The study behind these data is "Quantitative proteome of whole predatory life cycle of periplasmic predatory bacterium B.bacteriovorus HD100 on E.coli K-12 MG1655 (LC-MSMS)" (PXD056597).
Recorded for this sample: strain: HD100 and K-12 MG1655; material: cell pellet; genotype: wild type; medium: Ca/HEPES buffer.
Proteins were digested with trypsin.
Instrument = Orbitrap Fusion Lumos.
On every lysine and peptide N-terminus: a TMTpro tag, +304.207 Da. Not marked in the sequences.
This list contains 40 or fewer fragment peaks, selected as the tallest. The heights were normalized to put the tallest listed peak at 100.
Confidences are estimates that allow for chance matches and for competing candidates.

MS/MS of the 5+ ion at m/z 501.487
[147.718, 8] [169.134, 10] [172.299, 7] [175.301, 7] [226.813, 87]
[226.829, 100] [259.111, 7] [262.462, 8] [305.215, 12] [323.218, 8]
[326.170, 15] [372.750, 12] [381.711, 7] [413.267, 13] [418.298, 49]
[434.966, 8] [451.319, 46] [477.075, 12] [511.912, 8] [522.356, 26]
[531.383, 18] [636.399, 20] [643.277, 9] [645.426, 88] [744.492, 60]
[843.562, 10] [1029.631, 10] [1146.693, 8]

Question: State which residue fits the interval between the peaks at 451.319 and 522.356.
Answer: Delta = 71.037; match: alanine (A) (residue mass 71.037).

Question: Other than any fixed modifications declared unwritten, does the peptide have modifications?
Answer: No modification to report.

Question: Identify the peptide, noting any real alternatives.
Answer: IINVVGEPIDEMGPVNAK, very strong, 99%

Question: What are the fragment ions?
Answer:
y1 451.319
y2 522.356
y3 636.399
b1 418.298
b2 531.383
b3 645.426
b4 744.492
b5 843.562
b7 1029.631
int. PID 326.170
int. PIDEMG 643.277
intact tag 305.215

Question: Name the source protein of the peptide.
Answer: ATP synthase subunit beta (atpD, Q6MGM7), residues 93 to 110.